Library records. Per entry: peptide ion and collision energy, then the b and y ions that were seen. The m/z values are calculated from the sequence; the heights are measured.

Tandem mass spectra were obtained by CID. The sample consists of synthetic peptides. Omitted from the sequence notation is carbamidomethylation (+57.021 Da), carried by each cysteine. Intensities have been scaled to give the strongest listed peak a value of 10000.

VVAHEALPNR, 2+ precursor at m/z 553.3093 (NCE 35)
pico m/z 175.119, int. 402 = y1+
pico m/z 199.144, int. 525 = b2+
pico m/z 270.181, int. 226 = b3+
pico m/z 289.162, int. 102 = y2+
pico m/z 304.164, int. 118 = b6++
pico m/z 350.193, int. 64 = y6++
pico m/z 386.215, int. 5513 = y3+
pico m/z 407.240, int. 1539 = b4+
pico m/z 409.232, int. 366 = b8++
pico m/z 418.722, int. 8135 = y7++
pico m/z 454.241, int. 10000 = y8++
pico m/z 466.253, int. 98 = b9++
pico m/z 499.299, int. 2487 = y4+
pico m/z 503.775, int. 1510 = y9++
pico m/z 536.283, int. 3352 = b5+
pico m/z 570.336, int. 5762 = y5+
pico m/z 607.320, int. 1591 = b6+
pico m/z 699.378, int. 6611 = y6+
pico m/z 720.404, int. 3279 = b7+
pico m/z 817.457, int. 78 = b8+
pico m/z 836.437, int. 1411 = y7+
pico m/z 907.474, int. 2168 = y8+
pico m/z 931.500, int. 267 = b9+
pico m/z 1006.543, int. 41 = y9+

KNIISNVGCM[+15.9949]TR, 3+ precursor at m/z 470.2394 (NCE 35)
pico m/z 175.119, int. 202 = y1+
pico m/z 178.618, int. 4 = b3++
pico m/z 212.105, int. 44 = y3++
pico m/z 235.160, int. 72 = b4++
pico m/z 243.145, int. 129 = b2+
pico m/z 276.167, int. 573 = y2+
pico m/z 278.676, int. 25 = b5++
pico m/z 292.120, int. 657 = y4++
pico m/z 320.631, int. 3555 = y5++
pico m/z 335.698, int. 337 = b6++
pico m/z 356.229, int. 367 = b3+
pico m/z 370.165, int. 1406 = y6++
pico m/z 385.232, int. 5571 = b7++
pico m/z 413.743, int. 2524 = b8++
pico m/z 423.202, int. 1079 = y3+
pico m/z 427.186, int. 449 = y7++
pico m/z 469.313, int. 9 = b4+
pico m/z 493.758, int. 200 = b9++
pico m/z 527.244, int. 283 = y9++
pico m/z 556.345, int. 258 = b5+
pico m/z 567.276, int. 268 = b10++
pico m/z 583.233, int. 3081 = y4+
pico m/z 617.800, int. 276 = b11++
pico m/z 640.254, int. 10000 = y5+
pico m/z 670.388, int. 4592 = b6+
pico m/z 739.323, int. 305 = y6+
pico m/z 769.457, int. 1482 = b7+
pico m/z 826.478, int. 183 = b8+
pico m/z 853.365, int. 26 = y7+
pico m/z 940.398, int. 6 = y8+
pico m/z 986.509, int. 10 = b9+
pico m/z 1053.482, int. 1 = y9+

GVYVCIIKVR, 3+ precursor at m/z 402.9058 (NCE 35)
pico m/z 157.097, int. 558 = b2+
pico m/z 175.119, int. 99 = y1+
pico m/z 258.187, int. 15 = y4++
pico m/z 274.187, int. 54 = y2+
pico m/z 314.729, int. 12 = y5++
pico m/z 320.160, int. 133 = b3+
pico m/z 394.744, int. 192 = y6++
pico m/z 402.282, int. 2 = y3+
pico m/z 419.229, int. 14 = b4+
pico m/z 444.278, int. 661 = y7++
pico m/z 515.366, int. 8 = y4+
pico m/z 516.799, int. 40 = b9++
pico m/z 525.810, int. 10000 = y8++
pico m/z 575.344, int. 49 = y9++
pico m/z 579.260, int. 9 = b5+
pico m/z 628.450, int. 1 = y5+
pico m/z 692.344, int. 13 = b6+
pico m/z 788.481, int. 2 = y6+
pico m/z 805.428, int. 4 = b7+
pico m/z 887.549, int. 3 = y7+

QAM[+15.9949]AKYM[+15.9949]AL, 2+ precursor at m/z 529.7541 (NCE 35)
pico m/z 200.103, int. 1172 = b2+
pico m/z 203.139, int. 6255 = y2+
pico m/z 321.170, int. 19 = y5++
pico m/z 347.138, int. 1737 = b3+
pico m/z 350.174, int. 1714 = y3+
pico m/z 355.171, int. 32 = b6++
pico m/z 356.689, int. 56 = y6++
pico m/z 418.175, int. 1527 = b4+
pico m/z 428.688, int. 2771 = b7++
pico m/z 430.206, int. 2308 = y7++
pico m/z 464.207, int. 10000 = b8++
pico m/z 513.238, int. 7373 = y4+
pico m/z 546.270, int. 541 = b5+
pico m/z 641.333, int. 4636 = y5+
pico m/z 709.334, int. 334 = b6+
pico m/z 712.370, int. 6523 = y6+
pico m/z 856.369, int. 2209 = b7+
pico m/z 859.405, int. 3721 = y7+
pico m/z 927.406, int. 226 = b8+
pico m/z 930.442, int. 246 = y8+

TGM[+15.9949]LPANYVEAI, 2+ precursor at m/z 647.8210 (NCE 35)
pico m/z 203.139, int. 1307 = y2+
pico m/z 306.112, int. 1653 = b3+
pico m/z 332.182, int. 1871 = y3+
pico m/z 419.196, int. 5336 = b4+
pico m/z 431.250, int. 2771 = y4+
pico m/z 516.249, int. 3337 = b5+
pico m/z 587.286, int. 2753 = b6+
pico m/z 594.313, int. 4544 = y5+
pico m/z 701.329, int. 3137 = b7+
pico m/z 708.356, int. 2824 = y6+
pico m/z 779.393, int. 599 = y7+
pico m/z 864.392, int. 6048 = b8+
pico m/z 876.446, int. 10000 = y8+
pico m/z 963.460, int. 6055 = b9+
pico m/z 989.530, int. 645 = y9+
pico m/z 1092.503, int. 8410 = b10+
pico m/z 1136.566, int. 53 = y10+
pico m/z 1163.540, int. 7159 = b11+
pico m/z 1193.587, int. 23 = y11+

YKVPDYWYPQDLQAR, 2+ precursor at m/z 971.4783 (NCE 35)
pico m/z 292.166, int. 551 = b2+
pico m/z 374.215, int. 315 = y3+
pico m/z 391.234, int. 2690 = b3+
pico m/z 414.222, int. 125 = y7++
pico m/z 476.732, int. 177 = b7++
pico m/z 487.299, int. 1624 = y4+
pico m/z 488.287, int. 252 = b4+
pico m/z 495.754, int. 66 = y8++
pico m/z 558.263, int. 135 = b8++
pico m/z 602.326, int. 431 = y5+
pico m/z 603.314, int. 748 = b5+
pico m/z 670.325, int. 501 = y10++
pico m/z 728.333, int. 674 = b11++
pico m/z 730.384, int. 1027 = y6+
pico m/z 766.377, int. 803 = b6+
pico m/z 776.365, int. 1112 = y12++
pico m/z 784.875, int. 194 = b12++
pico m/z 827.437, int. 7144 = y7+
pico m/z 884.422, int. 504 = b14++
pico m/z 889.947, int. 859 = y14++
pico m/z 952.456, int. 1521 = b7+
pico m/z 990.500, int. 3315 = y8+
pico m/z 1115.520, int. 3362 = b8+
pico m/z 1176.580, int. 2058 = y9+
pico m/z 1212.572, int. 56 = b9+
pico m/z 1339.643, int. 1670 = y10+
pico m/z 1340.631, int. 1364 = b10+
pico m/z 1454.670, int. 312 = y11+
pico m/z 1455.658, int. 1171 = b11+
pico m/z 1551.723, int. 10000 = y12+
pico m/z 1568.742, int. 414 = b12+
pico m/z 1650.791, int. 801 = y13+
pico m/z 1696.801, int. 45 = b13+
pico m/z 1767.838, int. 356 = b14+
pico m/z 1778.886, int. 189 = y14+

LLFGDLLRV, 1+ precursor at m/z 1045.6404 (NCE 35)
pico m/z 374.244, int. 179 = b3+
pico m/z 387.271, int. 518 = y3+
pico m/z 431.265, int. 126 = b4+
pico m/z 500.355, int. 10000 = y4+
pico m/z 546.292, int. 1512 = b5+
pico m/z 615.382, int. 278 = y5+
pico m/z 659.376, int. 1372 = b6+
pico m/z 672.404, int. 573 = y6+
pico m/z 772.460, int. 693 = b7+
pico m/z 819.472, int. 859 = y7+
pico m/z 928.561, int. 5928 = b8+
pico m/z 932.556, int. 321 = y8+

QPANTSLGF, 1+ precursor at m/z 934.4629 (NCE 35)
pico m/z 297.156, int. 271 = b3+
pico m/z 336.192, int. 394 = y3+
pico m/z 411.199, int. 707 = b4+
pico m/z 423.224, int. 506 = y4+
pico m/z 512.246, int. 1912 = b5+
pico m/z 524.271, int. 1627 = y5+
pico m/z 599.278, int. 2118 = b6+
pico m/z 638.314, int. 2615 = y6+
pico m/z 709.352, int. 2708 = y7+
pico m/z 712.362, int. 10000 = b7+
pico m/z 769.384, int. 5303 = b8+
pico m/z 806.404, int. 1965 = y8+

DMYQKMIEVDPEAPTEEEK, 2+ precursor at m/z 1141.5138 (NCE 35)
pico m/z 405.198, int. 65 = y3+
pico m/z 410.138, int. 136 = b3+
pico m/z 515.240, int. 1 = y9++
pico m/z 534.241, int. 85 = y4+
pico m/z 538.197, int. 202 = b4+
pico m/z 569.767, int. 12 = b9++
pico m/z 622.288, int. 15 = y11++
pico m/z 627.281, int. 9 = b10++
pico m/z 635.288, int. 53 = y5+
pico m/z 666.292, int. 175 = b5+
pico m/z 732.341, int. 1631 = y6+
pico m/z 740.328, int. 25 = b12++
pico m/z 743.351, int. 19 = y13++
pico m/z 775.847, int. 22 = b13++
pico m/z 797.332, int. 697 = b6+
pico m/z 803.378, int. 1229 = y7+
pico m/z 808.872, int. 24 = y14++
pico m/z 824.373, int. 8 = b14++
pico m/z 872.919, int. 270 = y15++
pico m/z 874.897, int. 61 = b15++
pico m/z 910.416, int. 996 = b7+
pico m/z 932.421, int. 100 = y8+
pico m/z 936.948, int. 58 = y16++
pico m/z 1018.480, int. 222 = y17++
pico m/z 1029.474, int. 10000 = y9+
pico m/z 1039.459, int. 664 = b8+
pico m/z 1138.527, int. 1 = b9+
pico m/z 1144.500, int. 53 = y10+
pico m/z 1243.569, int. 970 = y11+
pico m/z 1253.554, int. 4250 = b10+
pico m/z 1350.607, int. 10 = b11+
pico m/z 1372.611, int. 1326 = y12+
pico m/z 1479.649, int. 353 = b12+
pico m/z 1485.696, int. 795 = y13+
pico m/z 1550.687, int. 668 = b13+
pico m/z 1616.736, int. 649 = y14+
pico m/z 1744.831, int. 108 = y15+
pico m/z 1748.787, int. 23 = b15+
pico m/z 1872.890, int. 18 = y16+
pico m/z 1877.830, int. 66 = b16+

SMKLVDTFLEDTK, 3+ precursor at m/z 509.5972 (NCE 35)
pico m/z 147.113, int. 48 = y1+
pico m/z 182.097, int. 85 = y3++
pico m/z 219.080, int. 538 = b2+
pico m/z 248.160, int. 1383 = y2+
pico m/z 280.167, int. 130 = b5++
pico m/z 303.161, int. 992 = y5++
pico m/z 347.175, int. 364 = b3+
pico m/z 363.187, int. 1047 = y3+
pico m/z 376.695, int. 1384 = y6++
pico m/z 388.205, int. 1199 = b7++
pico m/z 427.219, int. 1117 = y7++
pico m/z 460.259, int. 1089 = b4+
pico m/z 461.739, int. 3413 = b8++
pico m/z 484.732, int. 1654 = y8++
pico m/z 492.230, int. 10000 = y4+
pico m/z 518.281, int. 713 = b9++
pico m/z 534.266, int. 727 = y9++
pico m/z 559.327, int. 1011 = b5+
pico m/z 582.802, int. 679 = b10++
pico m/z 605.314, int. 4731 = y5+
pico m/z 640.316, int. 846 = b11++
pico m/z 654.856, int. 1636 = y11++
pico m/z 674.354, int. 734 = b6+
pico m/z 690.839, int. 927 = b12++
pico m/z 720.376, int. 385 = y12++
pico m/z 752.383, int. 891 = y6+
pico m/z 775.402, int. 1241 = b7+
pico m/z 853.430, int. 173 = y7+
pico m/z 922.470, int. 742 = b8+
pico m/z 968.457, int. 37 = y8+
pico m/z 1035.554, int. 46 = b9+
pico m/z 1067.526, int. 39 = y9+

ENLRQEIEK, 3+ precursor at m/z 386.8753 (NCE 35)
pico m/z 147.113, int. 1976 = y1+
pico m/z 195.123, int. 522 = y3++
pico m/z 244.093, int. 923 = b2+
pico m/z 257.143, int. 803 = b4++
pico m/z 276.155, int. 1459 = y2+
pico m/z 321.172, int. 478 = b5++
pico m/z 323.674, int. 822 = y5++
pico m/z 357.177, int. 842 = b3+
pico m/z 389.239, int. 1298 = y3+
pico m/z 401.725, int. 10000 = y6++
pico m/z 442.235, int. 379 = b7++
pico m/z 458.267, int. 1731 = y7++
pico m/z 513.278, int. 796 = b4+
pico m/z 515.288, int. 1023 = y8++
pico m/z 518.282, int. 1527 = y4+
pico m/z 641.337, int. 75 = b5+
pico m/z 646.341, int. 1532 = y5+
pico m/z 802.442, int. 31 = y6+
pico m/z 883.463, int. 29 = b7+

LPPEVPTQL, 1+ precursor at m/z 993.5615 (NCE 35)
pico m/z 308.197, int. 112 = b3+
pico m/z 361.208, int. 210 = y3+
pico m/z 437.239, int. 716 = b4+
pico m/z 458.261, int. 6626 = y4+
pico m/z 536.308, int. 10000 = b5+
pico m/z 557.329, int. 1401 = y5+
pico m/z 633.361, int. 334 = b6+
pico m/z 686.372, int. 14 = y6+
pico m/z 734.408, int. 575 = b7+
pico m/z 783.425, int. 3628 = y7+
pico m/z 862.467, int. 5576 = b8+
pico m/z 880.477, int. 3770 = y8+

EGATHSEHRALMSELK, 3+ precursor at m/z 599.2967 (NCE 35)
pico m/z 187.071, int. 142 = b2+
pico m/z 195.123, int. 44 = y3++
pico m/z 258.108, int. 137 = b3+
pico m/z 260.197, int. 5435 = y2+
pico m/z 292.127, int. 45 = b6++
pico m/z 304.160, int. 81 = y5++
pico m/z 359.156, int. 198 = b4+
pico m/z 389.239, int. 239 = y3+
pico m/z 396.220, int. 88 = y7++
pico m/z 425.178, int. 246 = b8++
pico m/z 474.271, int. 620 = y8++
pico m/z 476.271, int. 386 = y4+
pico m/z 496.215, int. 780 = b5+
pico m/z 503.228, int. 667 = b9++
pico m/z 538.747, int. 416 = b10++
pico m/z 542.800, int. 6445 = y9++
pico m/z 583.247, int. 812 = b6+
pico m/z 595.289, int. 49 = b11++
pico m/z 607.312, int. 867 = y5+
pico m/z 607.322, int. 867 = y10++
pico m/z 650.838, int. 4568 = y11++
pico m/z 660.809, int. 745 = b12++
pico m/z 704.325, int. 629 = b13++
pico m/z 712.290, int. 1239 = b7+
pico m/z 719.367, int. 3057 = y12++
pico m/z 720.396, int. 672 = y6+
pico m/z 768.847, int. 10000 = b14++
pico m/z 769.891, int. 2996 = y13++
pico m/z 791.433, int. 498 = y7+
pico m/z 805.409, int. 453 = y14++
pico m/z 825.389, int. 3191 = b15++
pico m/z 833.920, int. 513 = y15++
pico m/z 849.349, int. 181 = b8+
pico m/z 947.534, int. 27 = y8+
pico m/z 1005.450, int. 182 = b9+
pico m/z 1076.487, int. 11 = b10+
pico m/z 1084.593, int. 61 = y9+
pico m/z 1189.571, int. 17 = b11+
pico m/z 1213.636, int. 5 = y10+
pico m/z 1300.668, int. 19 = y11+

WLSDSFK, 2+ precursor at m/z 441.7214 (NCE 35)
pico m/z 147.113, int. 227 = y1+
pico m/z 248.624, int. 3 = y4++
pico m/z 294.181, int. 162 = y2+
pico m/z 300.171, int. 2966 = b2+
pico m/z 381.213, int. 379 = y3+
pico m/z 387.203, int. 133 = b3+
pico m/z 496.240, int. 272 = y4+
pico m/z 502.230, int. 165 = b4+
pico m/z 583.272, int. 10000 = y5+
pico m/z 589.262, int. 12 = b5+
pico m/z 696.356, int. 1338 = y6+
pico m/z 736.330, int. 36 = b6+